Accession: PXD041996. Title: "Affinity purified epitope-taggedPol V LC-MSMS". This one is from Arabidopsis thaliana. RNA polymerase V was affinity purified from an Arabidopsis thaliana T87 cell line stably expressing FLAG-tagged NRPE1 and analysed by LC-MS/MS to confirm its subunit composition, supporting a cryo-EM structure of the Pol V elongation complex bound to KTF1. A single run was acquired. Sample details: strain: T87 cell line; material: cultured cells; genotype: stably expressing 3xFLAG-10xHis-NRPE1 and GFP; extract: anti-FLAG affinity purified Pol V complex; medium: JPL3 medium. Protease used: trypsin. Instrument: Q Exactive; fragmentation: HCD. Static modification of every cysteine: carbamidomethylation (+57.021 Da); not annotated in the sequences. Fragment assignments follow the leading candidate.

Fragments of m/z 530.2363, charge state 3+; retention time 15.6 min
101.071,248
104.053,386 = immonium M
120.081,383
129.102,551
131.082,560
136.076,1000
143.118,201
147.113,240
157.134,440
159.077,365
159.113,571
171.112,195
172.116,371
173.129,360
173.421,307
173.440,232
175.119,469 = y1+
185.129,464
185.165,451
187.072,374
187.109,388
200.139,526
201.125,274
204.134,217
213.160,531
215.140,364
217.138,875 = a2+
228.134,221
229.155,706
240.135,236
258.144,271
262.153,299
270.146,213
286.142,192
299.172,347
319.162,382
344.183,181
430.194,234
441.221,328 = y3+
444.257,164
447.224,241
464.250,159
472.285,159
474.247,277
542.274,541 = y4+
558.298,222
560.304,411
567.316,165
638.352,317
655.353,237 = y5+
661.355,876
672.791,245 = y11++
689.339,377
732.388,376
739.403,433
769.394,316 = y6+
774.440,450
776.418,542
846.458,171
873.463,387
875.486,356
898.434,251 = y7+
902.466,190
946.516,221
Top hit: MLDDDTENLTHER - 0.99
Molecular formula: C63H101N19O27S | Precursor error: +2.2 ppm | Intensity explained: 16% | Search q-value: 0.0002 | Protein: Multiprotein-bridging factor 1a (MBF1A, Q9SJI8) | Organism: Arabidopsis thaliana
Likely also present: EGVITIQDGK [z=2] - y1+ 147.113, b2+ 187.072, y2+ 204.134, b3+ 286.142, y3+ 319.162, y4+ 447.224, y5+ 560.304, y6+ 661.355, y7+ 774.440